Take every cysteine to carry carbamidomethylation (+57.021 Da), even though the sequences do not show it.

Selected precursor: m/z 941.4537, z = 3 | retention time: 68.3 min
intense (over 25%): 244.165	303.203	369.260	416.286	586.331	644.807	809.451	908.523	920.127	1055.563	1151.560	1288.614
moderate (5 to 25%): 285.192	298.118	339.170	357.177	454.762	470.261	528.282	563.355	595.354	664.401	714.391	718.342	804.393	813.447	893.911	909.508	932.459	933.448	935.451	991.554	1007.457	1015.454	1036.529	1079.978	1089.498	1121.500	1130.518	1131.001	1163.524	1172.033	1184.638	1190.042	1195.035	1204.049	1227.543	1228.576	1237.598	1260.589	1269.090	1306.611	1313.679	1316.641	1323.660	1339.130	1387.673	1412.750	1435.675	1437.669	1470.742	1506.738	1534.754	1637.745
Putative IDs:
#1 LVRPEVDVM[Oxidation]CTAFHDNEETFLK[Formyl]K (0.80)
#2 LVRPEVDVM[Oxidation]CTAFHDNEETFLKK[Formyl] (0.10)
Protein match: Albumin (ALB, P02768); Protein's organism: Homo sapiens; Observed mass: 2821.339 Da
Fragment assignments, assuming the first:
285.192 y2-H2O
303.203 y2
369.260 b3
416.286 y3
454.762 b8(2+)
528.282 b9(2+)
563.355 y4
595.354 b5
644.807 y10(2+)
664.401 y5
718.342 y11(2+)
804.393 y13(2+)
809.451 b7
893.911 b15(2+)
908.523 b8
920.127 precursor-CH4SO(3+)
935.451 precursor-H2O(3+)
991.554 b9-CH4SO
1007.457 y16(2+)
1015.454 b17(2+)
1036.529 y8
1055.563 b9
1079.978 b18(2+)
1121.500 b19-H2O(2+)
1130.518 b19(2+)
1151.560 y9
1195.035 b20-H2O(2+)
1204.049 b20(2+)
1227.543 y20(2+)
1260.589 b21(2+)
1288.614 y10
1316.641 b11
1387.673 b12
1435.675 y11
1470.742 b13-CH4SO
1506.738 y12
1534.754 b13

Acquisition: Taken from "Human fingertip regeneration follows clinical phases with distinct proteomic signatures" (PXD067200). Species sampled: Homo sapiens. Digestion protease: trypsin. Spectra were acquired on Q Exactive HF.